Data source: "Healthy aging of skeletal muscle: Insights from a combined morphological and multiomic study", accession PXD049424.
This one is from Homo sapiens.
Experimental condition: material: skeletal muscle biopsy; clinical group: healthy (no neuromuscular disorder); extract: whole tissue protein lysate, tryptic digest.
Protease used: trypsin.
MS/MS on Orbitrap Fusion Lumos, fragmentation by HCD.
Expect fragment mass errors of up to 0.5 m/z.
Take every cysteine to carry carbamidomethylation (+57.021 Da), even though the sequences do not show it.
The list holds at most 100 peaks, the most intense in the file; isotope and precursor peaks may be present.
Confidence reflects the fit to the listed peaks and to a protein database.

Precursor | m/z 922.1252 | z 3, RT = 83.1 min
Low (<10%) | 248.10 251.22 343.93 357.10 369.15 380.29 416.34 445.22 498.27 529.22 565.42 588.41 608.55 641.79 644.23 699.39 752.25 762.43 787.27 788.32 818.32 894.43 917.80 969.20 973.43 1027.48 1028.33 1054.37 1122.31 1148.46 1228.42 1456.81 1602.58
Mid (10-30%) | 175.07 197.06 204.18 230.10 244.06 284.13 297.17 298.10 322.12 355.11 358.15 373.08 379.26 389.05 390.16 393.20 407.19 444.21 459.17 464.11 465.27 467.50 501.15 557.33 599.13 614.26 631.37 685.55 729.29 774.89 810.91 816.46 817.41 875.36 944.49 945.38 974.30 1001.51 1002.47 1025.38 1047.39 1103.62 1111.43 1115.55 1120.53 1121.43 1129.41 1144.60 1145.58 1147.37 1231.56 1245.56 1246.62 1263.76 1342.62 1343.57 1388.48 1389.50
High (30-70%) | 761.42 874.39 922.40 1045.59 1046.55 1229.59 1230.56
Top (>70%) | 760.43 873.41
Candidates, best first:
1) YSCSFGDQTTSATLTVTALPAQFIGK (99%)
Mods: only the fixed ones; Formula: C122H190N30O41S; Calculated monoisotopic mass: 2763.3425 Da; Explained intensity: 34%; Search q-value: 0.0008; Protein: Obscurin (OBSCN, Q5VST9); Residues: 3254-3279; Residues whose order the peaks leave open: Y1-S2, C3-S4, F5-Q8, S11-L14, P20-I24, G25-K26
Identified fragments:
- 204.18: y2
- 760.43: y7
- 873.41: y8
- 944.49: y9
- 1045.59: y10
- 1144.60: y11
- 1245.56: y12
- 251.22: b2
- 498.27: b4
- 945.38: b8
- 1147.37: b10
- 810.91: b15++
- 393.20: b3-H2O
- 1028.33: b9-H2O
- 1129.41: b10-H2O
- 761.42: y7 iso1
- 874.39: y8 iso1
- 1046.55: y10 iso1
- 1145.58: y11 iso1
- 1148.46: b10 iso1